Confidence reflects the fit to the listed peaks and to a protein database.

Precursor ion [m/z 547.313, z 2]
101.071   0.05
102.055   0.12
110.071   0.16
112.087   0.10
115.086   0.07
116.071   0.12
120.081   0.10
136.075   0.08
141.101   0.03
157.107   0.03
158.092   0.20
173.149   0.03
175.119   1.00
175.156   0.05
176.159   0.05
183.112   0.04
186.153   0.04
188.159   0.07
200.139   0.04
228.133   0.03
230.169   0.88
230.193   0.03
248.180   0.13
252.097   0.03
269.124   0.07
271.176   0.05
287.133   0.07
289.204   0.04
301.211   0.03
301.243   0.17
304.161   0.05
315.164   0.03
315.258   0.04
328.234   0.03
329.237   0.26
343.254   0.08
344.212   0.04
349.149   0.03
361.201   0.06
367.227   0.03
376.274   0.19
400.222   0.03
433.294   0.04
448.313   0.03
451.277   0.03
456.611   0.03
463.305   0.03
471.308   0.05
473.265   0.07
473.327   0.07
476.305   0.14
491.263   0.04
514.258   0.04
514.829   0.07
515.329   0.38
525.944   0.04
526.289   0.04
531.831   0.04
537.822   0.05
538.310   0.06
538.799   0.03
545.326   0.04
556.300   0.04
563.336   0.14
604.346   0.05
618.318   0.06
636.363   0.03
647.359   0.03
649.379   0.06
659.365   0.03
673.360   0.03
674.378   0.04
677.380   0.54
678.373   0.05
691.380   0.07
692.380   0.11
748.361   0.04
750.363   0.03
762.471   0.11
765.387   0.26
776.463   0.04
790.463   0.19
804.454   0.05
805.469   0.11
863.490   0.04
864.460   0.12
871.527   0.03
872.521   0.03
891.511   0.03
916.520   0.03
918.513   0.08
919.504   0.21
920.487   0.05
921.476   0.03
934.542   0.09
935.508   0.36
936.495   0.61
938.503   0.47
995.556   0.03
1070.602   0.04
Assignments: 175.119: y1 +R; 304.161: y2 +E; 618.318: y5 +SNL; 765.387: y6 +F; 329.237: b1 +[TMT6plex]-V; 476.305: b2 +F; 563.336: b3 +S; 677.380: b4 +N; 790.463: b5 +L; 919.504: b6 +E; 157.107: y1-H2O; 158.092: y1-NH3; 287.133: y2-NH3; 400.222: y3-NH3; 514.258: y4-NH3; 748.361: y6-NH3; 545.326: b3-H2O; 659.365: b4-H2O; 301.243: a1; 448.313: a2; 762.471: a5; 891.511: a6; 538.310: p-H2O 2+; 538.799: p-NH3 2+; 315.164: int. SNL; 349.149: int. FSN; 102.055: imm. E; 112.087: imm. R-NH3; 120.081: imm. F; 230.169: cleaved tag
Interpretation: [TMT6plex]-VFSNLER [near certain, 98%]
Elemental formula: C46[13C]4H81N12[15N]O14
Intensity explained: 48%
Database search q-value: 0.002
Measured neutral mass: 1092.611 Da

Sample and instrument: The analysed material came from Gallus gallus. Sample details: strain: specific-pathogen-free chicken; material: bursa of Fabricius; fraction: 5. Enzyme: trypsin. Instrument: Q Exactive Plus, HCD.